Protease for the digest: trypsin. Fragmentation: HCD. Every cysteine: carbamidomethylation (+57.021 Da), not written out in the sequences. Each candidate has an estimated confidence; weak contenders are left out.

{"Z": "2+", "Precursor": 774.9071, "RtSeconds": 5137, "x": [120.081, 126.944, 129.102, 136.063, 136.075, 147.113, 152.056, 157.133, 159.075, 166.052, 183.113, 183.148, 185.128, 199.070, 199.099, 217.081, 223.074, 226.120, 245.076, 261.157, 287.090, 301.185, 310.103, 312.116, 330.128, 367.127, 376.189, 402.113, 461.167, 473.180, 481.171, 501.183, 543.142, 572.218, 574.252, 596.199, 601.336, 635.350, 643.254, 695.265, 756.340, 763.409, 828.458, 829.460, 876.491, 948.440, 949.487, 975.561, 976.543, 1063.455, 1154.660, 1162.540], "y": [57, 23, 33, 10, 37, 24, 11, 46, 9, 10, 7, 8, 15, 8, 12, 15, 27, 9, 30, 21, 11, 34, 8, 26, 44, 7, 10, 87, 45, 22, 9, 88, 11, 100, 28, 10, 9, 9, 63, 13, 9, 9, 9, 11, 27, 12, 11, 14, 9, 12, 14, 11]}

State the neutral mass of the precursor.
Applying (m/z − 1.00728) × 2 yields 1547.800 Da.

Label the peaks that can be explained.
  147.113 y1 +K
  261.157 y3 +GG
  635.350 y6 +NFI
  763.409 y7 +Q
  876.491 y8 +L
  975.561 y9 +V
  330.128 b3 +[+42.0106]-ASE
  461.167 b4 +M
  574.252 b5 +L
  129.102 y1-H2O
  312.116 b3-H2O
  120.081 immonium F

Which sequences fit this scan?
- [+42.0106]-ASEMLVLQNFIGGK: very high, 99%

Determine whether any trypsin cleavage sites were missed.
The peptide contains none.

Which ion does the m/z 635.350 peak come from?
Assignment for m/z 635.350: y6, i.e. the last 6 residues (NFIGGK), charge 1+.

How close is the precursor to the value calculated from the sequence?
From the calculated m/z, 774.9082, an error of -1.4 ppm follows.